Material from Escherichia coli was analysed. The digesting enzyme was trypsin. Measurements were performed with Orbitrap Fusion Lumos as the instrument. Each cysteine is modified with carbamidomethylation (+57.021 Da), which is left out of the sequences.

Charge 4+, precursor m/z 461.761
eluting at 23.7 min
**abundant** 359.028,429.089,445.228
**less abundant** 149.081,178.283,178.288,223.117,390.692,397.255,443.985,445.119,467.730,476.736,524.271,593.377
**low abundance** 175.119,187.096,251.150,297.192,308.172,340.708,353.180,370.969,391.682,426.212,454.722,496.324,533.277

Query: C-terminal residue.
K = lysine.

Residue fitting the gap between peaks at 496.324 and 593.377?
The gap amounts to 97.053; the matching residue is proline (P) at residue mass 97.053.

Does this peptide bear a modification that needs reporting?
Nope.

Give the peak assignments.
467.730 is b9-H2O^2+; 476.736 is b9^2+; 593.377 is y5; 390.692 is b7^2+; 397.255 is y3; 496.324 is y4; 340.708 is y6^2+; 297.192 is y5^2+; 533.277 is b10^2+; 308.172 is b3; 426.212 is b8^2+

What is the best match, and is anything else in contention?
GLHAYTHATLVSPVHLK
Match confidence: secure